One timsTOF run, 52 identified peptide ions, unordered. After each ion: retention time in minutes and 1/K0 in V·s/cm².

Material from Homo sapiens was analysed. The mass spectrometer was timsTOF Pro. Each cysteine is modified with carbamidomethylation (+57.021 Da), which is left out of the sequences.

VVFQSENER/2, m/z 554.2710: 25.2 min, 1/K0 0.883
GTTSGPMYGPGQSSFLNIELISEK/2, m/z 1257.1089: 86.3 min, 1/K0 1.282
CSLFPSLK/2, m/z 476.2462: 59.8 min, 1/K0 0.815
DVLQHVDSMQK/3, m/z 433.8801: 36.3 min, 1/K0 0.780
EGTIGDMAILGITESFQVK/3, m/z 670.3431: 99.8 min, 1/K0 0.956
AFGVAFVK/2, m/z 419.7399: 53.5 min, 1/K0 0.783
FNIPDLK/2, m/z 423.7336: 56.9 min, 1/K0 0.773
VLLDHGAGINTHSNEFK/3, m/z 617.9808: 39.2 min, 1/K0 0.912
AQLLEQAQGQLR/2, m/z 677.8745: 45.7 min, 1/K0 0.968
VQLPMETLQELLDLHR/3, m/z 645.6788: 99.8 min, 1/K0 0.882
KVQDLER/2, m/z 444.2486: 4.8 min, 1/K0 0.791
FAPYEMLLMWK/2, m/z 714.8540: 100.8 min, 1/K0 0.974
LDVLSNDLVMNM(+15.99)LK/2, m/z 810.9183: 77.5 min, 1/K0 1.062
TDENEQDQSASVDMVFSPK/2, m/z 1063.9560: 57.9 min, 1/K0 1.174
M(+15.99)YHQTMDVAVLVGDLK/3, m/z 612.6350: 70.2 min, 1/K0 0.906
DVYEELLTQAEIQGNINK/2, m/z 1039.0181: 83.6 min, 1/K0 1.233
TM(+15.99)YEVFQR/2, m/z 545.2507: 37.9 min, 1/K0 0.874
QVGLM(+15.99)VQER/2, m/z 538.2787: 31.1 min, 1/K0 0.894
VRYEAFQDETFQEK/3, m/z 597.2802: 44.1 min, 1/K0 0.820
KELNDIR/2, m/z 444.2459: 13.0 min, 1/K0 0.804
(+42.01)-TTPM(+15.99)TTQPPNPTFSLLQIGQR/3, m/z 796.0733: 76.4 min, 1/K0 0.939
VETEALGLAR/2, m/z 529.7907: 60.2 min, 1/K0 0.862
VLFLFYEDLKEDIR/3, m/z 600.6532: 87.3 min, 1/K0 0.838
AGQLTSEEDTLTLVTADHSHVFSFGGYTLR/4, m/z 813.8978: 83.9 min, 1/K0 1.005
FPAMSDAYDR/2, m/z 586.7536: 44.5 min, 1/K0 0.909
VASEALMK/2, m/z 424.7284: 25.6 min, 1/K0 0.758
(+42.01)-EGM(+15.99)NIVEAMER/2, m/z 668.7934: 40.9 min, 1/K0 0.938
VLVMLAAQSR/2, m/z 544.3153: 49.4 min, 1/K0 0.887
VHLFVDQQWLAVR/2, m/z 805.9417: 72.5 min, 1/K0 1.087
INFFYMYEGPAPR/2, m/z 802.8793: 79.7 min, 1/K0 1.043
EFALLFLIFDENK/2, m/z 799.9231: 109.8 min, 1/K0 1.054
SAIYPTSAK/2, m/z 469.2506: 24.5 min, 1/K0 0.810
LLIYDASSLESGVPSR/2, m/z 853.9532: 69.6 min, 1/K0 1.086
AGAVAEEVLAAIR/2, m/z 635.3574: 73.7 min, 1/K0 0.936
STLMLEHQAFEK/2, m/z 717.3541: 42.1 min, 1/K0 0.997
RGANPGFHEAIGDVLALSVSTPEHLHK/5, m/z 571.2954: 66.7 min, 1/K0 0.855
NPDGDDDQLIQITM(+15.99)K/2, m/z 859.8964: 52.9 min, 1/K0 1.064
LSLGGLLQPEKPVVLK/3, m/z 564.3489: 72.9 min, 1/K0 0.897
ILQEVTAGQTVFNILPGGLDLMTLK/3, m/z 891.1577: 107.6 min, 1/K0 0.983
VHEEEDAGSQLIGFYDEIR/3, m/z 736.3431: 73.7 min, 1/K0 0.925
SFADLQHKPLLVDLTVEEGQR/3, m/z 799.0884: 69.6 min, 1/K0 0.953
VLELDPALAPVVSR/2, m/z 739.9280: 75.6 min, 1/K0 1.012
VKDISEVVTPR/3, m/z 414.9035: 35.0 min, 1/K0 0.776
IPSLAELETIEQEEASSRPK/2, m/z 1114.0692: 73.2 min, 1/K0 1.307
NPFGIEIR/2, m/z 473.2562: 57.0 min, 1/K0 0.848
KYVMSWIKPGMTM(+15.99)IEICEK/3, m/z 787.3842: 60.4 min, 1/K0 0.963
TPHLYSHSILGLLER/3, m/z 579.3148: 63.5 min, 1/K0 0.801
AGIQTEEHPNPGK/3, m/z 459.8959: 19.5 min, 1/K0 0.773
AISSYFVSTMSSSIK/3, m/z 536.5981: 70.1 min, 1/K0 0.866
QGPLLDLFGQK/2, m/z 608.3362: 75.3 min, 1/K0 0.917
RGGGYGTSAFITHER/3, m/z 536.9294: 27.6 min, 1/K0 0.875
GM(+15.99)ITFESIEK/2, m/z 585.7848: 48.5 min, 1/K0 0.895